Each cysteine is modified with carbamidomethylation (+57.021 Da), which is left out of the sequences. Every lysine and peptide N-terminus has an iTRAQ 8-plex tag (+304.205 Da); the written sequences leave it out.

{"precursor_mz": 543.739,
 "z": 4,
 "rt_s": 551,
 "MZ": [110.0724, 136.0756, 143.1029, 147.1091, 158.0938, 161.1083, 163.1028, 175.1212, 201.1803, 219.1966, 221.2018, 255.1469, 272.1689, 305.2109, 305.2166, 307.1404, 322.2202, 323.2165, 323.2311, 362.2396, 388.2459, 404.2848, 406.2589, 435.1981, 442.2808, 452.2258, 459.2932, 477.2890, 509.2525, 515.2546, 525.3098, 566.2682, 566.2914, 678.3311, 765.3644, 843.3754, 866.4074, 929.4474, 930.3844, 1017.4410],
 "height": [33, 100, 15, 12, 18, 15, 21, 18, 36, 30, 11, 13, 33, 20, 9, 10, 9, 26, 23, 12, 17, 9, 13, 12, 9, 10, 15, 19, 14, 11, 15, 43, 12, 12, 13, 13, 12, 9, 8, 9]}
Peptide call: TAYSSDEPSSGGYGGGYGR
Posterior probability: 0.99
Modified residues: only the fixed ones; Chemical formula: C85[13C]7H134N25[15N]O35; Calculated mass: 2170.9710 Da; Bond coverage: 9 of 18; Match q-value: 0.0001; Protein's organism: Arachis hypogaea; Measured neutral mass: 2170.927 Da; Order not fixed by the main ion series: Y3-D6, E7-P8, G11-Y13, G16-G18
Fragment ions: 136.0756 -> imm Y | 158.0938 -> y1-NH3 | 175.1212 -> y1 | 305.2109 -> intact tag | 406.2589 -> b1 | 435.1981 -> y4-NH3 | 452.2258 -> y4 | 459.2932 -> b2-H2O | 477.2890 -> b2 | 509.2525 -> y5 | 566.2682 -> y6 | 843.3754 -> y9 | 929.4474 -> b6 | 1017.4410 -> y11

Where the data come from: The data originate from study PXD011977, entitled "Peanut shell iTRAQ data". The sample comes from Arachis hypogaea. Conditions of this sample: run type: fraction series; material: shell; extract: high-pH reversed-phase peptide fraction; itraq channels: mixed treatment conditions. Protease used: trypsin. The data come from TripleTOF 5600.